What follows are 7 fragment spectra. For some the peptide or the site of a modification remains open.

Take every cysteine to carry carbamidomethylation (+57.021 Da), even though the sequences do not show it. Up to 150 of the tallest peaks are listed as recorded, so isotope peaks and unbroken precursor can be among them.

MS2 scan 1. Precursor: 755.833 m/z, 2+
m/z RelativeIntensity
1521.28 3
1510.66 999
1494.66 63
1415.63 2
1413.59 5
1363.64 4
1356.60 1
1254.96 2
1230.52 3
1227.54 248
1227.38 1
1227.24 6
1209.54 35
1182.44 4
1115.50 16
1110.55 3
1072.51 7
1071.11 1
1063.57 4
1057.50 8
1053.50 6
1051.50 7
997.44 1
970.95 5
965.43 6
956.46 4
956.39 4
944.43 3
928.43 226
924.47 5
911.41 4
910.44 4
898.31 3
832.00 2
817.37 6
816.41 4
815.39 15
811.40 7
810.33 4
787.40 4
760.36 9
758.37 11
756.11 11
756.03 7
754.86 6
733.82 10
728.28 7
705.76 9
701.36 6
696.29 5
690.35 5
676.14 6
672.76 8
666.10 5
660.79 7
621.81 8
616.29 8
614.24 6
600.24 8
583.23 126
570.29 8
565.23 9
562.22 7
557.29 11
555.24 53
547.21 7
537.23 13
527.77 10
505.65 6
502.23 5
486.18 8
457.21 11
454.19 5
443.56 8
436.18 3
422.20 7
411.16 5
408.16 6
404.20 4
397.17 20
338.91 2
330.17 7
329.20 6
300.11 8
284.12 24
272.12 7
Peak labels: no ion series assigned
Best match: unknown

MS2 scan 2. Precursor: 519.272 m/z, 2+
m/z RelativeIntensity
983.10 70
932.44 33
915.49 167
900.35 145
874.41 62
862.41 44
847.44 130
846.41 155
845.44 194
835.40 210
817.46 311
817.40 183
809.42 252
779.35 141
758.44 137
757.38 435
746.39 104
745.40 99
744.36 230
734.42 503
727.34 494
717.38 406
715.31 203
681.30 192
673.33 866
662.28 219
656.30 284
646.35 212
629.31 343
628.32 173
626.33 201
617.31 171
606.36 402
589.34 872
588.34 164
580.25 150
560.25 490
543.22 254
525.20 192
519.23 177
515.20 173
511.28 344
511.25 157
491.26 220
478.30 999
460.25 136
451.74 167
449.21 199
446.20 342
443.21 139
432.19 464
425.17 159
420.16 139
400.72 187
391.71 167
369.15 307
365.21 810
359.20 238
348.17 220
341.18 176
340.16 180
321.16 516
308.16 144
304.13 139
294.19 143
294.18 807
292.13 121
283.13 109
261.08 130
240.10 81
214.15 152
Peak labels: no ion series assigned
Best match: not identified

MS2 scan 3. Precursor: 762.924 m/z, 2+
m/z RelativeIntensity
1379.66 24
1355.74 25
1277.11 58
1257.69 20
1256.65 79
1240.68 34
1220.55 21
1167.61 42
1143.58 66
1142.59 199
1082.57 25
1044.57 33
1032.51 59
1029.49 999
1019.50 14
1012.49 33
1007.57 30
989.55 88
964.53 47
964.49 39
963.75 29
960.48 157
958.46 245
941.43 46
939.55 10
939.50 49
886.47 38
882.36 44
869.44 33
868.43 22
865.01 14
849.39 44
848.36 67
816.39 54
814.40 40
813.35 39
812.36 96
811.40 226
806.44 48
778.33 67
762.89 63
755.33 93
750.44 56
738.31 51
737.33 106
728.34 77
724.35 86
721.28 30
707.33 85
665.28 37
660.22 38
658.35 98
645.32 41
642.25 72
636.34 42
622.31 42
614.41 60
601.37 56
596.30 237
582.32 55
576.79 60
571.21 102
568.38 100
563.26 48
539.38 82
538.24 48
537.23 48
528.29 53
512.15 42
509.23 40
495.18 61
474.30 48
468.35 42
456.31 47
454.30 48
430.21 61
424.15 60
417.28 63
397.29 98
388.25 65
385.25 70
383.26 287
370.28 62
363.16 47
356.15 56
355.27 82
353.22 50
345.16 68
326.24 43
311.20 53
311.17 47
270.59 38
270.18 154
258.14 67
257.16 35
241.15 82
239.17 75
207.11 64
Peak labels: no ion series assigned
Best match: none found

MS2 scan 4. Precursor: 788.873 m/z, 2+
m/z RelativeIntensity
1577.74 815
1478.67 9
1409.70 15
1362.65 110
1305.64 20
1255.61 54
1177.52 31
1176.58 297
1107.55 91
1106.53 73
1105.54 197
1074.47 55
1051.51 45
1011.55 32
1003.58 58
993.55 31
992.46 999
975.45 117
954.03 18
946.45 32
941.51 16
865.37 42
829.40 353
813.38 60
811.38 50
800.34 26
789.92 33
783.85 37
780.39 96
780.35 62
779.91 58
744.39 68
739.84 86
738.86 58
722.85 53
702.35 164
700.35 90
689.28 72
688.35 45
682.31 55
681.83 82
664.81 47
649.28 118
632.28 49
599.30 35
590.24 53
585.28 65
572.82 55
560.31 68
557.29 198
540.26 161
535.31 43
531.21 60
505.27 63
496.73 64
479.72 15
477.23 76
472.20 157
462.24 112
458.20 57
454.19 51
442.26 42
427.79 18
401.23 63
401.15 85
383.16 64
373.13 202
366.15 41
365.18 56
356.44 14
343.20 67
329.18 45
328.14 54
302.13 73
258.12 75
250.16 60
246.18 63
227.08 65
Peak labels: no ion series assigned
Best match: no peptide assigned

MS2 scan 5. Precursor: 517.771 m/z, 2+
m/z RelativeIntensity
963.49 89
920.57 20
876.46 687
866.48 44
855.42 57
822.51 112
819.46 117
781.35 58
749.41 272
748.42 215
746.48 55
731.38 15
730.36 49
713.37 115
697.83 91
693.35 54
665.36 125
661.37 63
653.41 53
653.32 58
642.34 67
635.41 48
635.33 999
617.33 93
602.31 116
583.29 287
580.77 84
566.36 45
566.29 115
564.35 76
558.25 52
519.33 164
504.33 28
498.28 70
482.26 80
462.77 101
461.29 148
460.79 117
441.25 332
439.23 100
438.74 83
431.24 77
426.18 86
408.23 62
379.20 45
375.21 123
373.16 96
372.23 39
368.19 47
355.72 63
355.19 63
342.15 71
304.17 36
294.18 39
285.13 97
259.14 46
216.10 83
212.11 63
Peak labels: 294.18 is y2 +FK | 441.25 is y3 +F | 635.33 is y5 +GH | 748.42 is y6 +L | 819.46 is y7 +A | 876.46 is y8 +G | 438.74 is y8^2 | 963.49 is y9 +S | 482.26 is y9^2 | 216.10 is b3 +ASG | 731.38 is y6-NH3 | 439.23 is b6-H2O
Best match: ASGALGHFFK - 0.95
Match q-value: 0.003; Species: Mus musculus

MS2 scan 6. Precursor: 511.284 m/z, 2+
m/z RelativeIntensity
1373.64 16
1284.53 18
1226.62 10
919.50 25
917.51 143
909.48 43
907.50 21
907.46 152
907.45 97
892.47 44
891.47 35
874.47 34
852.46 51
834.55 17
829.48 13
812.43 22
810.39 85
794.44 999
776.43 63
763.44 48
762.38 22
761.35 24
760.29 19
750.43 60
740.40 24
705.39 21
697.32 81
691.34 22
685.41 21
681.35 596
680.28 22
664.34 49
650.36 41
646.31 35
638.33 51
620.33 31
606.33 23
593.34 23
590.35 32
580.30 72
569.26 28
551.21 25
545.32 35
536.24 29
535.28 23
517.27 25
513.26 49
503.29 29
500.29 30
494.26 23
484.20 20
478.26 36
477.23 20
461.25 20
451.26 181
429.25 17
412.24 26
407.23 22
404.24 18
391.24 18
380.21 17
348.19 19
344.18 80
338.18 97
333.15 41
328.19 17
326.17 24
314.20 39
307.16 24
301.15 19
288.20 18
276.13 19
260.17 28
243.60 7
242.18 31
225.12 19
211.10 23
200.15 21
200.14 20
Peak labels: 338.18 is y2 +YR | 451.26 is y3 +I | 580.30 is y4 +E | 681.35 is y5 +T | 794.44 is y6 +L | 776.43 is y6-H2O | 200.14 is a2 | 326.17 is internal LTE-H2O | 344.18 is internal LTE
Best match: NILTEIYR - 0.85
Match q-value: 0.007; Species: Mus musculus

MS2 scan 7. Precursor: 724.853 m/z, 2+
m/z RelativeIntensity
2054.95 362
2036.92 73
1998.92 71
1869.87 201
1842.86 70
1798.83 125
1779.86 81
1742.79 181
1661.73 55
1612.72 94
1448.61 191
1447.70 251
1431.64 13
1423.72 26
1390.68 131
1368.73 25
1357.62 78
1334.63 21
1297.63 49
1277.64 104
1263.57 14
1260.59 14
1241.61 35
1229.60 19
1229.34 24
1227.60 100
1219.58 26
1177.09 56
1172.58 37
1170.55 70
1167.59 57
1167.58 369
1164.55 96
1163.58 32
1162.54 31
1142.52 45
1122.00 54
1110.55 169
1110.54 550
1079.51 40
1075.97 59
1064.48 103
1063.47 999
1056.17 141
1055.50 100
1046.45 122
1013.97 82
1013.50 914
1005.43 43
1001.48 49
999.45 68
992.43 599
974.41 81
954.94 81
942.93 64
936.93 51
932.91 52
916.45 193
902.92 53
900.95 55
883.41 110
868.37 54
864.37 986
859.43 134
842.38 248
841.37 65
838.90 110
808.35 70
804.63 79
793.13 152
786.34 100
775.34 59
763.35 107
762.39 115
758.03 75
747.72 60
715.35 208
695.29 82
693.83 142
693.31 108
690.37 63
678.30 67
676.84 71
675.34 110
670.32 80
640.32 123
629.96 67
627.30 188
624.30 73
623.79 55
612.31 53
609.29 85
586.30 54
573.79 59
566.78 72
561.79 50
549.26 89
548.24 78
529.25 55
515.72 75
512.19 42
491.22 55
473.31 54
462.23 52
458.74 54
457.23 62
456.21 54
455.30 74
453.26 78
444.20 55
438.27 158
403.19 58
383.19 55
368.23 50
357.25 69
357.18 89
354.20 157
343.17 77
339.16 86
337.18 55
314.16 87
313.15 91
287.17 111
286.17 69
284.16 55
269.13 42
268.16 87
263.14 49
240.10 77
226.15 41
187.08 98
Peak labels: no ion series assigned
Best match: unknown

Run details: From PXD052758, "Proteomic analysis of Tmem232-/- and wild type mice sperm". Species: Mus musculus. Proteolysis: trypsin. Spectra were acquired on timsTOF Pro. The peak lists were processed by MaxQuant, which moves fragments of known charge to their 1+ m/z.